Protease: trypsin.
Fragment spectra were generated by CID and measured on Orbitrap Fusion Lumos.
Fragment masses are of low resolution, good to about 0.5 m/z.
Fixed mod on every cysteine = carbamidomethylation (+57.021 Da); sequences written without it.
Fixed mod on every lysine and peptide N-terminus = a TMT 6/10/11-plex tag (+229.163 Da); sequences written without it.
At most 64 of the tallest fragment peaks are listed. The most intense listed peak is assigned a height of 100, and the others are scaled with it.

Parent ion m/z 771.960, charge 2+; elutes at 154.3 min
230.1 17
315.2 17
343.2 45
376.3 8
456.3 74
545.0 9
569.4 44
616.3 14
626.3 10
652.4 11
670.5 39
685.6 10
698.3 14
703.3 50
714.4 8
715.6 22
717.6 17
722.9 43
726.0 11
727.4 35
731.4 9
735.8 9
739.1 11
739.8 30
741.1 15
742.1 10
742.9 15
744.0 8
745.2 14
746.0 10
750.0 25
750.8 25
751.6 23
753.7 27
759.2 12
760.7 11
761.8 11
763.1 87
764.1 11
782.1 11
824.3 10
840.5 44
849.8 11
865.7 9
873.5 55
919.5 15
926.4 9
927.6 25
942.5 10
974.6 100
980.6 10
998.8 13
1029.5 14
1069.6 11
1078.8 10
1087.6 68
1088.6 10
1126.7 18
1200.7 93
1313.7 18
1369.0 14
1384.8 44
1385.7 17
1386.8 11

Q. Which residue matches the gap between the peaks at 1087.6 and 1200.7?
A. Taking the difference yields 113.1, in agreement with leucine or isoleucine (L/I), residue mass 113.1.

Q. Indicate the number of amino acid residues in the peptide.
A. The peptide has 12 residues.

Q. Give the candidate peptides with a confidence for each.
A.
- LLLTGISAQQNR (prob. 99%)

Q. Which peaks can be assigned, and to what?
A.
a1 315.2
b1 343.2
b2 456.3
b3 569.4
y5 616.3
b4-H2O 652.4
b4 670.5
y6 703.3
b5 727.4
precursor-H2O++ 763.1
b6 840.5
y8 873.5
b7 927.6
y9 974.6
b8-H2O 980.6
b8 998.8
y10-H2O 1069.6
y10 1087.6
y10 13C 1088.6
b9 1126.7
y11 1200.7

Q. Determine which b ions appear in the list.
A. b1, b2, b3, b4, b5, b6, b7, b8 and b9.